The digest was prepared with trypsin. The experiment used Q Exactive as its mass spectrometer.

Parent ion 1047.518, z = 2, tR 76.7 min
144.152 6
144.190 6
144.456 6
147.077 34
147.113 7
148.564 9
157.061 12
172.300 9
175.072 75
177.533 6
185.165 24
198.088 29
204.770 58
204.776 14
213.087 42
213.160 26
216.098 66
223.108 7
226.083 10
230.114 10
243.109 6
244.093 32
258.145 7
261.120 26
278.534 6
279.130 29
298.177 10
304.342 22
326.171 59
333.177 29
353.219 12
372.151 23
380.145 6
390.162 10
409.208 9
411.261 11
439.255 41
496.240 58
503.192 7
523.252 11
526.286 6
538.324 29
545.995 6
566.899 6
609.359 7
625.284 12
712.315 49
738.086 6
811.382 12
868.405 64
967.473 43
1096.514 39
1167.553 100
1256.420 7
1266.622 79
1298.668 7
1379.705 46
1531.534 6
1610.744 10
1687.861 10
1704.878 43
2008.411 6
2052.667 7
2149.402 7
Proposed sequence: SSSQPDLLVAEVGVSEYGEK - 99%
Backbone bonds with an ion: 14 of 19
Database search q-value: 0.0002
Stretches of unproven order: S3-Q4, P5-L7, G18-E19
What each peak is: y11 (1167.553) | y12 (1266.622) | b2 (175.072) | int SQ (216.098) | y8 (868.405) | int PDL (326.171) | y4 (496.240) | y6 (712.315) | y13 (1379.705) | y16 (1704.878) | y9 (967.473) | int PD (213.087) | int PDLL (439.255) | y10 (1096.514) | a2 (147.077) | b3-18 (244.093) | y3 (333.177) | int PDLLV (538.324) | int SQ-18 (198.088) | int LV (213.160) | int LV-28 (185.165) | b4-18 (372.151) | y7 (811.382) | b2-18 (157.061) | y5 (625.284) | b4 (390.162) | y1 (147.113) | int PDLLVA (609.359) | y2-18 (258.145) | int SEY (380.145)